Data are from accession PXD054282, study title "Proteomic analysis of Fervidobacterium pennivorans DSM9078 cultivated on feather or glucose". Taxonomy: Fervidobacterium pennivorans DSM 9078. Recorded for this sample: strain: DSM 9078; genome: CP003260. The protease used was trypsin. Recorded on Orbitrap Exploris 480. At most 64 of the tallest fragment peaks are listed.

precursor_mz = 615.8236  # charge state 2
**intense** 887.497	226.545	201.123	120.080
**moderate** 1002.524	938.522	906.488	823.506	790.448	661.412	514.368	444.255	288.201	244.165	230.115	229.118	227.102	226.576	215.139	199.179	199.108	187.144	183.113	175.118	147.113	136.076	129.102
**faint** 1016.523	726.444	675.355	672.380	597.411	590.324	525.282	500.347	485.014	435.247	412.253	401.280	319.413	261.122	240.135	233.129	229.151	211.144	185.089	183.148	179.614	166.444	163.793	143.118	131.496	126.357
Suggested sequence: DLDPEM(+15.99)LILR
How sure: 0.99
Competing matches: none
PTMs: oxidation on M6 | Calculated mass: 1229.6326 Da | Mass error: +0.1 ppm | Organism: Fervidobacterium pennivorans
Fragment annotation: 175.12 y1, 201.12 a2, 229.12 b2, 288.20 y2, 401.28 y3, 412.25 y7-CH4SO 2+, 435.25 y7-H2O 2+, 444.26 y7 2+, 514.37 y4, 661.41 y5, 726.44 y6-CH4SO, 790.45 y6, 887.50 y7, 938.52 y8-CH4SO, 1002.52 y8